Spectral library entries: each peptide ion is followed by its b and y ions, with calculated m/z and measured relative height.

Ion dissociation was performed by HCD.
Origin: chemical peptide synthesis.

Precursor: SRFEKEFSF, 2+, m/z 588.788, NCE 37
166.086 79 y1
244.140 22 b2
253.118 94 y2
324.677 5 b5(2+)
389.198 53 b6(2+)
391.209 12 b3
400.187 4 y3
462.732 43 b7(2+)
506.248 27 b8(2+)
520.251 100 b4
648.346 86 b5
657.324 4 y5
777.389 96 b6
786.367 1 y6
924.457 23 b7
933.435 1 y7
1011.489 5 b8

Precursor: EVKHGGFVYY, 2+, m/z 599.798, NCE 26
182.081 34 y1
229.118 5 b2
345.145 100 y2
378.195 2 b7(2+)
427.730 17 b8(2+)
444.213 3 y3
485.743 4 y8(2+)
494.272 2 b4
509.261 52 b9(2+)
535.277 4 y9(2+)
551.294 2 b5
608.315 2 b6
755.383 11 b7
842.383 5 y7
854.452 64 b8
970.478 9 y8
1017.515 17 b9

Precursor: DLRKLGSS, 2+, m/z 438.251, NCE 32
106.050 21 y1
193.082 23 y2
229.118 6 b2
313.703 9 b5(2+)
324.195 4 y6(2+)
342.214 9 b6(2+)
380.737 100 y7(2+)
385.219 11 b3
385.730 21 b7(2+)
491.282 8 y5
513.314 26 b4
626.398 18 b5
647.383 15 y6
683.420 19 b6
770.452 5 b7

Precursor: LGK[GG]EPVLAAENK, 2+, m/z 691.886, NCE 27
147.113 5 y1
261.156 11 y2
413.251 33 b3
461.235 14 y4
532.273 17 y5
542.293 40 b4
606.833 24 y10(2+)
635.344 22 y11(2+)
645.357 16 y6
738.414 8 b6
744.425 3 y7
841.478 100 y8
851.499 8 b7
922.536 7 b8
970.520 36 y9
1122.615 4 b10
1212.658 2 y10
1236.658 1 b11
1269.680 2 y11

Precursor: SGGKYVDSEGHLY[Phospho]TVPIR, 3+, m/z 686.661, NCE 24
175.119 17 y1
330.177 21 b4
385.256 21 y3
471.246 16 y7(2+)
484.324 4 y4
493.241 20 b5
539.776 12 y8(2+)
559.249 52 b11(2+)
568.287 44 y9(2+)
585.372 12 y5
592.309 18 b6
615.791 27 b12(2+)
676.324 98 y11(2+)
707.336 37 b7
733.837 44 y12(2+)
737.306 21 b13(2+)
783.372 59 y13(2+)
787.830 4 b14(2+)
828.402 33 y6
837.364 14 b15(2+)
864.903 100 y14(2+)
923.411 17 b9
941.486 28 y7
957.461 5 y16(2+)
980.432 5 b10
1117.491 4 b11